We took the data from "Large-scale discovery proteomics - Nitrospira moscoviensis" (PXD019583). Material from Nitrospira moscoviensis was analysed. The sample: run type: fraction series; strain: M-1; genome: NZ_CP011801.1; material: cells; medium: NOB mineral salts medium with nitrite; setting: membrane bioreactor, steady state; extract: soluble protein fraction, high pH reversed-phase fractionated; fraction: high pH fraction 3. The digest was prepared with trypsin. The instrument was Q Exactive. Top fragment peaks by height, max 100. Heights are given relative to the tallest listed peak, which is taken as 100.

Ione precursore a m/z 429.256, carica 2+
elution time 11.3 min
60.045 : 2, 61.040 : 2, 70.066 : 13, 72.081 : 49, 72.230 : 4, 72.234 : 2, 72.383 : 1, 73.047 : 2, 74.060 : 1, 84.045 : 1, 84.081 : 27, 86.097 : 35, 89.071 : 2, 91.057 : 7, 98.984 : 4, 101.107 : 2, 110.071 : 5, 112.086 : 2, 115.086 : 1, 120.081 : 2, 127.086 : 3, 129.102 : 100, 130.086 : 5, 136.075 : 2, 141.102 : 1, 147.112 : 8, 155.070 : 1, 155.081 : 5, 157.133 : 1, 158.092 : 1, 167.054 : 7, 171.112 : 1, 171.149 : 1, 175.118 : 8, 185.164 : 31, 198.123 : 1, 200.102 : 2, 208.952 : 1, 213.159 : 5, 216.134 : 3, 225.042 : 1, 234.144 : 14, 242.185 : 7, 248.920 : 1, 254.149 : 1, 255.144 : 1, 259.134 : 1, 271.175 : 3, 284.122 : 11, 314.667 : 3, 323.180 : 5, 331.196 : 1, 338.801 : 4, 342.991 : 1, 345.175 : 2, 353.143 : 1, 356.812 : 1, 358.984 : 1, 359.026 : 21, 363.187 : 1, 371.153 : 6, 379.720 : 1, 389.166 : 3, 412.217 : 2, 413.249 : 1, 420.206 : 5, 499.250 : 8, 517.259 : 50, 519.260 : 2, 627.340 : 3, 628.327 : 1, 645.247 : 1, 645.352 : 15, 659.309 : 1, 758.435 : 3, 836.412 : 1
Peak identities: immonium S (60.045), immonium P (70.066), immonium V (72.081), immonium E-18 (84.045), immonium K-17 (84.081), immonium L/I (86.097), immonium K (101.107), int. PG-28 (127.086), y1-18 (129.102), y1-17 (130.086), y1 (147.112), int. PG (155.081), a2 (185.164), b2 (213.159), y2-18 (216.134), y2 (234.144), int. LK (242.185), y5(2+) (259.134), int. PGE (284.122), y6-17(2+) (314.667), y6(2+) (323.180), y3-18 (345.175), y3 (363.187), int. PGES (371.153), y7(2+) (379.720), int. KPGE (412.217), y4 (420.206), y5-18 (499.250), y5 (517.259), y6-18 (627.340), y6-17 (628.327), y6 (645.352), y7 (758.435)
Candidate: VLKPGESK [confident]
PTMs: none; Intensity explained: 79%; From protein: EfeO-type cupredoxin-like domain-containing protein (NITMOv2_4492, A0A0K2GIV1); Specificity: one end was not made by the enzyme; Stretches of unproven order: none